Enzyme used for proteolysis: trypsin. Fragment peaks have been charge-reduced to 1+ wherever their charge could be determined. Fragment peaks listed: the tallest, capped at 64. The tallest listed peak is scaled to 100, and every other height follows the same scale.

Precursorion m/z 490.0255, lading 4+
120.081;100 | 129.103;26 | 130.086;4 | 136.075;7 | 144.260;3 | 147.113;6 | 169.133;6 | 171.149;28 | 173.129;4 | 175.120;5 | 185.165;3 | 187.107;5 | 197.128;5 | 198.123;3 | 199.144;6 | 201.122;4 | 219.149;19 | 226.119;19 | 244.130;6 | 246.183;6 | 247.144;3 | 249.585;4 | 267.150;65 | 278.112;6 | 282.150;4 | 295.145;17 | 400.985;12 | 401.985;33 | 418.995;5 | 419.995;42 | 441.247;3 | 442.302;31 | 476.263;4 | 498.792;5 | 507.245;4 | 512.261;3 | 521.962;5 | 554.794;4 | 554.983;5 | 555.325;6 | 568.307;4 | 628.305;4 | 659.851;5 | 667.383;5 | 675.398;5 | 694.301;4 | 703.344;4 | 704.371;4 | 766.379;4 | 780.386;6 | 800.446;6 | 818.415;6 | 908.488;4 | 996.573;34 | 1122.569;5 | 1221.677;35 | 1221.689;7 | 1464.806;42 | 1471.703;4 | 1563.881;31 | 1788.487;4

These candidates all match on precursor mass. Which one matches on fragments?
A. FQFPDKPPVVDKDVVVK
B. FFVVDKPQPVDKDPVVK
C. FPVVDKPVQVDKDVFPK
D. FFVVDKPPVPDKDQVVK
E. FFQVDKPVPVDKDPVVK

The answer is B, FFVVDKPQPVDKDPVVK. Matches among the b and y ions: 3 for A, 14 for B, 2 for C, 10 for D and 9 for E.

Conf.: 99%
Explained peaks:
m/z 147.113: y1
m/z 246.183: y2
m/z 173.129: y3 2+
m/z 442.302: y4
m/z 800.446: y7
m/z 996.573: y9
m/z 498.792: y9 2+
m/z 1221.689: y11
m/z 675.398: y12 2+
m/z 1464.806: y13
m/z 1563.881: y14
m/z 521.962: y14 3+
m/z 554.983: y15 3+
m/z 295.145: b2
m/z 129.103: y1-H2O
m/z 130.086: y1-NH3
m/z 267.150: a2
m/z 169.133: int. PV-CO
m/z 171.149: int. VV-CO
m/z 197.128: int. PV
m/z 198.123: int. PQ-CO
m/z 199.144: int. VV
m/z 219.149: int. FV-CO
m/z 226.119: int. PQ
m/z 244.130: int. DK
m/z 247.144: int. FV
m/z 120.081: F immonium